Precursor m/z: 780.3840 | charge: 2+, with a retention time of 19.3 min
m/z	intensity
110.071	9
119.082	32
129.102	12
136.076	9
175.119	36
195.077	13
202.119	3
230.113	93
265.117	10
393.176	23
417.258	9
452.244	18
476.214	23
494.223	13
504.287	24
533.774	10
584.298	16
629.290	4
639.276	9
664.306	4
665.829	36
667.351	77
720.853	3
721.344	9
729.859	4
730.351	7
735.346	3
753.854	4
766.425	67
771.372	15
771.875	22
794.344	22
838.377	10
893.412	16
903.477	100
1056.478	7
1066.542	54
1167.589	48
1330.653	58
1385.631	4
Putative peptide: TQYTYHVYSNKR
Certainty: almost certain, 99%
Modifications: none
Calculated mass: 1558.7528 Da
Precursor error: +0.4 ppm
Intensity explained: 90%
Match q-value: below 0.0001
Organism: Nasonia vitripennis
Measured neutral mass: 1558.753 Da
Residues whose order the peaks leave open: N10-K11
Labelled peaks: 110.071 (imm(H)), 136.076 (imm(Y)), 175.119 (y1), 202.119 (a2), 230.113 (b2), 265.117 (internal-YT), 393.176 (b3), 417.258 (y3), 452.244 (y7^2), 476.214 (b4-H2O), 494.223 (b4), 504.287 (y4), 533.774 (y8^2), 584.298 (y9^2), 639.276 (b5-H2O), 665.829 (y10^2), 667.351 (y5), 720.853 (y11-H2O^2), 721.344 (y11-NH3^2), 729.859 (y11^2), 766.425 (y6), 771.372 (p-H2O^2), 771.875 (p-NH3^2), 794.344 (b6), 893.412 (b7), 903.477 (y7), 1056.478 (b8), 1066.542 (y8), 1167.589 (y9), 1330.653 (y10)

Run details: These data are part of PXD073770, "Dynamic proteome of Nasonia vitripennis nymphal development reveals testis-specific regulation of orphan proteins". This sample is of Nasonia vitripennis origin. Enzyme used for proteolysis: trypsin. Measured on Q Exactive HF.